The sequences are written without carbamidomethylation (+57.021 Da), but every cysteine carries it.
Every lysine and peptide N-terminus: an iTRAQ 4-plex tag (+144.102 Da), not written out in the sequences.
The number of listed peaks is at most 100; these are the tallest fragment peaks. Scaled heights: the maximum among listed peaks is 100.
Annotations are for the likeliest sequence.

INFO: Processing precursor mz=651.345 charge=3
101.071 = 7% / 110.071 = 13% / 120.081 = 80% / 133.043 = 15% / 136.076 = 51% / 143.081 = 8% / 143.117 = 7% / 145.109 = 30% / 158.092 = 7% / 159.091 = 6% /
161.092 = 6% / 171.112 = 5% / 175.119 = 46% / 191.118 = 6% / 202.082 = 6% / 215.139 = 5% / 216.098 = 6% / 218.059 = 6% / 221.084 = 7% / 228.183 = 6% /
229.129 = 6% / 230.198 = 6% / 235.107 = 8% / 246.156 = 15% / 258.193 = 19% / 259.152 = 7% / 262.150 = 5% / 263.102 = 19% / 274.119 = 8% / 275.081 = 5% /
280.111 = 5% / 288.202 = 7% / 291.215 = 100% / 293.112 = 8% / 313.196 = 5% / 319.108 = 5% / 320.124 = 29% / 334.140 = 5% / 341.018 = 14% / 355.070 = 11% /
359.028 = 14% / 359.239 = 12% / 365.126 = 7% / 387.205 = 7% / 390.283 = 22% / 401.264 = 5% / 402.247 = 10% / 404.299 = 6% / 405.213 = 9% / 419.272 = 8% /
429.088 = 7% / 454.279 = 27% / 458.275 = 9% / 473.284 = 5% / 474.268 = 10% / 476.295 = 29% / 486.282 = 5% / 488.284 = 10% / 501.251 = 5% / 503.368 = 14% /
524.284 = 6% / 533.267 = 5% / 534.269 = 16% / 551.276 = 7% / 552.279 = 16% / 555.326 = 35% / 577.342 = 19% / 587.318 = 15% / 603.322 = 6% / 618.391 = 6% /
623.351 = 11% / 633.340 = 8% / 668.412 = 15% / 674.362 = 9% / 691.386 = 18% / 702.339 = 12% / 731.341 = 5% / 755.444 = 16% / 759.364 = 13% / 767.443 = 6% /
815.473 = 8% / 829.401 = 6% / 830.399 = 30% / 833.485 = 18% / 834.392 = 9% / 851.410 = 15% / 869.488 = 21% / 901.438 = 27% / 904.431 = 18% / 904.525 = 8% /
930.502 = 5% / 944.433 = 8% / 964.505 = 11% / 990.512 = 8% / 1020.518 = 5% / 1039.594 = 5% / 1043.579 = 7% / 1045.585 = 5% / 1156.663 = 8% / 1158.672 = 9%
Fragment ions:
- 291.215: y1+ +K
- 390.283: y2+ +V
- 503.368: y3+ +L
- 618.391: y4+ +D
- 833.485: y7+ +GGT
- 904.525: y8+ +A
- 258.193: b1+ +I
- 458.275: b3+ +AE
- 587.318: b4+ +E
- 702.339: b5+ +N[Deamidated]
- 759.364: b6+ +G
- 830.399: b7+ +A
- 901.438: b8+ +A
- 815.473: y7-H2O+
- 674.362: y13-H2O++
- 230.198: a1+
- 216.098: int(GGT)
- 120.081: imm F
- 145.109: whole tag
Call: IAEEN[Deamidated]GAAFAGGTDLVK 0.99
Mods: deamidation on N5 | Calculated mass: 1951.0142 Da | Matched intensity: 33% | Bond coverage: 13 of 16 | Neutral mass: 1951.013 Da | Residues whose order the peaks leave open: A2-E3, G11-T13

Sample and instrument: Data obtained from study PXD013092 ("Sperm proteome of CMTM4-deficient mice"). Sample source (organism): Mus musculus. Recorded for this sample: material: sperm; itraq mix: Cmtm4 knockout and wild type. Cleavage enzyme: trypsin. Spectra from Q Exactive.